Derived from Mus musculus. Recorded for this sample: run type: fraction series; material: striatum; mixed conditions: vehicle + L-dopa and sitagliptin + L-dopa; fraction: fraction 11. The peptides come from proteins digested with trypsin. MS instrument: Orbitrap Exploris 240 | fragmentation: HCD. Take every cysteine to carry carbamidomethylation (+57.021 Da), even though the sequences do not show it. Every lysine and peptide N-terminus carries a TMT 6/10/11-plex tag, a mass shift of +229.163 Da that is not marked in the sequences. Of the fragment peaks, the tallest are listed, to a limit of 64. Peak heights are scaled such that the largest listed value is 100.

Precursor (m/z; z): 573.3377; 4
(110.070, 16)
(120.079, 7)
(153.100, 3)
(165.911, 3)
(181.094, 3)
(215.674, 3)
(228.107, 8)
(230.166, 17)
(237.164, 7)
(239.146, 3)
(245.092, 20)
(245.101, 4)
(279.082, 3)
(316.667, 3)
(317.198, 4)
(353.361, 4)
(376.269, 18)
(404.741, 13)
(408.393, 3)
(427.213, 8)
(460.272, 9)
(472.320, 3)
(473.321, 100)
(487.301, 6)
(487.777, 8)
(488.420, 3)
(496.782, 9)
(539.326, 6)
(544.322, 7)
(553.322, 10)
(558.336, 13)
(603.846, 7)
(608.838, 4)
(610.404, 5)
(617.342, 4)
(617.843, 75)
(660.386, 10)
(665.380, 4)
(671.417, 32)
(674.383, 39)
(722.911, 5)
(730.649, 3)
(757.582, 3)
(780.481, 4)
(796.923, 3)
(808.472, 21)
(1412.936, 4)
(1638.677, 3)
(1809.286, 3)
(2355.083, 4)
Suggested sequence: SVAAIHPSLEIPM[Oxidation]LIPK (99%)
Modifications: oxidation on M13 | Calculated monoisotopic mass: 2289.3536 Da | Matched intensity: 79% | Bond coverage: 12 of 16 | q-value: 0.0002 | Neutral mass: 2289.322 Da
Peak annotations: 376.27 (y1 +K) | 473.32 (y2 +P) | 237.16 (y2^2) | 317.20 (b1 +S) | 487.30 (b3 +VA) | 558.34 (b4 +A) | 671.42 (b5 +I) | 808.47 (b6 +H) | 404.74 (b6^2) | 496.78 (b8^2 +PS) | 553.32 (b9^2 +L) | 617.84 (b10^2 +E) | 674.38 (b11^2 +I) | 722.91 (b12^2 +P) | 487.78 (b8-H2O^2) | 544.32 (b9-H2O^2) | 608.84 (b10-H2O^2) | 665.38 (b11-H2O^2) | 780.48 (a6) | 245.09 (PM[Oxidation] internal) | 427.21 (PSLE internal) | 110.07 (H immonium) | 230.17 (whole tag)